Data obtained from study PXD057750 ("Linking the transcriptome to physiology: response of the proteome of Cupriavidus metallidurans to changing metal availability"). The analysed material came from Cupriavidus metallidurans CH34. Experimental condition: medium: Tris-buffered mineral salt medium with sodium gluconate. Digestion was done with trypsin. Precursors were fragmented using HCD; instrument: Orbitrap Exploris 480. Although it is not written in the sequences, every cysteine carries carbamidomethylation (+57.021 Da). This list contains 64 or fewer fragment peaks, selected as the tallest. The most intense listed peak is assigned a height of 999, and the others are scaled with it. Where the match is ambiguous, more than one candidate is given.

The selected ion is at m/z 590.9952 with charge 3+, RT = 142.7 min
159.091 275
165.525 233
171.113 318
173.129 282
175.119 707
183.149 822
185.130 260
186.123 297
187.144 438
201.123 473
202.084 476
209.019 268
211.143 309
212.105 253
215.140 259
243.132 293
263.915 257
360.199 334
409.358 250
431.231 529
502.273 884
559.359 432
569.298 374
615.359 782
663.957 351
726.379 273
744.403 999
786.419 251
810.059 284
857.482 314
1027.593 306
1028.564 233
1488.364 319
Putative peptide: NSAVASTIGLLELAAQGR
Confidence in the match: almost certain, 99%
Modifications: none
Formula: C75H131N23O26
Theoretical neutral mass: 1769.9636 Da
Cleavages seen: 9 of 17
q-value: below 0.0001
Protein's organism: Cupriavidus metallidurans
Precursor neutral mass: 1769.964 Da
Peak identities: {"175.119": "y1", "360.199": "y3", "431.231": "y4", "502.273": "y5", "615.359": "y6", "857.482": "y8", "202.084": "b2", "744.403": "b8", "1027.593": "b11", "726.379": "b8-H2O", "171.113": "internal-AV", "185.130": "internal-LA", "187.144": "internal-TI-CO", "215.140": "internal-TI", "243.132": "internal-LE"}